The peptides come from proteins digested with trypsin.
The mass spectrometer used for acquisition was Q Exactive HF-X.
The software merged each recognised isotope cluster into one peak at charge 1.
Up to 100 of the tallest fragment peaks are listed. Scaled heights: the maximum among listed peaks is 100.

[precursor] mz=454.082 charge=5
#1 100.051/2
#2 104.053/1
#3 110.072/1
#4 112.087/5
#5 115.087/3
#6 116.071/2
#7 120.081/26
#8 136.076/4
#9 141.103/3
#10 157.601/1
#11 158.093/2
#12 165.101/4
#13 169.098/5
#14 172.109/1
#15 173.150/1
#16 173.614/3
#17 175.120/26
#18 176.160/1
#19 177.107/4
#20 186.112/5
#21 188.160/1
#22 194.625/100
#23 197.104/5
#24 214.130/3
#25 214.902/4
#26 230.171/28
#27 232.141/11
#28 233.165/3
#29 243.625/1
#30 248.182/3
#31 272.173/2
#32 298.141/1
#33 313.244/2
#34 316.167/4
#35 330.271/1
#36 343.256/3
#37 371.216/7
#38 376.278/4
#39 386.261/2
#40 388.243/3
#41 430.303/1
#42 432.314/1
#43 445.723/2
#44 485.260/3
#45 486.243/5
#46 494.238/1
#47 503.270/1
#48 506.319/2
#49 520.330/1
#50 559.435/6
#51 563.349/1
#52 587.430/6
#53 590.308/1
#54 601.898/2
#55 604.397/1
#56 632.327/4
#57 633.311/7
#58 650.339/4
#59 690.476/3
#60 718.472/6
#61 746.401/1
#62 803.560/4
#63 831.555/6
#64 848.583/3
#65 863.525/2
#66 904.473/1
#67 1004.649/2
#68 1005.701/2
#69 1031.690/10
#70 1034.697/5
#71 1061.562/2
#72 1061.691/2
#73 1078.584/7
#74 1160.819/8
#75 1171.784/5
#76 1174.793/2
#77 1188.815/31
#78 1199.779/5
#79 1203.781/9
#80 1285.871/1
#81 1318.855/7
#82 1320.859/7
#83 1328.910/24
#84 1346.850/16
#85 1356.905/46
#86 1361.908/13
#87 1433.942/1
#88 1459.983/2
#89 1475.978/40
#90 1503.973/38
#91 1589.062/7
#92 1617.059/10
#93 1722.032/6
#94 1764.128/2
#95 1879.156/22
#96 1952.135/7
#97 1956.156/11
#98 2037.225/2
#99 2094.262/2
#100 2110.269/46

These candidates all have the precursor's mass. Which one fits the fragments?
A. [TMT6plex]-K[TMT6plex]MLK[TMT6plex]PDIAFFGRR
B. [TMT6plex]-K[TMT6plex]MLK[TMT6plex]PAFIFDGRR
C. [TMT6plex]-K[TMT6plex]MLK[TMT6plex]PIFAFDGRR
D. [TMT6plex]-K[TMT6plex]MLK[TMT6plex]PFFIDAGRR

[TMT6plex]-K[TMT6plex]MLK[TMT6plex]PAFIFDGRR, choice B.

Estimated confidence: firm
Ion assignments: [(175.120, "y1 +R"), (388.243, "y3 +GR"), (194.625, "y3++"), (503.270, "y4 +D"), (650.339, "y5 +F"), (1078.584, "y9"), (587.430, "b1 +[TMT6plex]-K[TMT6plex]"), (718.472, "b2 +M"), (831.555, "b3 +L"), (1188.815, "b4 +K[TMT6plex]"), (1285.871, "b5 +P"), (1356.905, "b6 +A"), (1503.973, "b7 +F"), (1617.059, "b8 +I"), (1764.128, "b9 +F"), (1879.156, "b10 +D"), (158.093, "y1-NH3"), (157.601, "y2-NH3++"), (371.216, "y3-NH3"), (186.112, "y3-NH3++"), (485.260, "y4-H2O"), (486.243, "y4-NH3"), (243.625, "y4-NH3++"), (632.327, "y5-H2O"), (633.311, "y5-NH3"), (746.401, "y6-NH3"), (1061.562, "y9-NH3"), (1171.784, "b4-NH3"), (559.435, "a1"), (690.476, "a2"), (803.560, "a3"), (1160.819, "a4"), (1328.910, "a6"), (1475.978, "a7"), (1589.062, "a8"), (141.103, "PA-CO internal"), (169.098, "PA internal"), (214.130, "GR internal"), (316.167, "PAF internal"), (104.053, "immonium M"), (112.087, "immonium R-NH3"), (120.081, "immonium F"), (230.171, "intact tag")]